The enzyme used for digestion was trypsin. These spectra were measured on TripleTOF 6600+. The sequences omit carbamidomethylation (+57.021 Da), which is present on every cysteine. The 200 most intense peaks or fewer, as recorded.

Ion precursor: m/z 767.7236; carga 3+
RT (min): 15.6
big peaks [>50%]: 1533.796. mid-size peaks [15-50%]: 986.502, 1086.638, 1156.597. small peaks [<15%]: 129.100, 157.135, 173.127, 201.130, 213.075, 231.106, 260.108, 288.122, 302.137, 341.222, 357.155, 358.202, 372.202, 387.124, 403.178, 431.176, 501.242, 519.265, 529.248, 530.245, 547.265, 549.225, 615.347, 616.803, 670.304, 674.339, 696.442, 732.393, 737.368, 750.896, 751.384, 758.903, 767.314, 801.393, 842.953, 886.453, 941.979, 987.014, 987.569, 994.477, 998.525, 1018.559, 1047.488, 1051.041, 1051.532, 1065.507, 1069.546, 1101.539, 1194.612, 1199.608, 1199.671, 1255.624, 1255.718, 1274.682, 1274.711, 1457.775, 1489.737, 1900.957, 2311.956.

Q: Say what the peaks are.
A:
- y_3, 358.202
- y_5, 615.347
- y_9, 998.525
- y_10, 1069.546
- y_11, 1156.597
- y_15 2+, 750.896
- y_17 2+, 842.953
- y_18 2+, 886.453
- y_19, 1900.957
- y_20 2+, 986.502
- y_21 2+, 1051.041
- y_22 2+, 1101.539
- b_5, 530.245
- b_8, 801.393
- y_19-H2O 2+, 941.979
- b_7-H2O, 670.304
- a_2, 173.127
- int(TEAE), 431.176

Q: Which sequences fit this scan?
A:
1. VTEAESAIASSVSAPATNEKPNK (prob. 99%)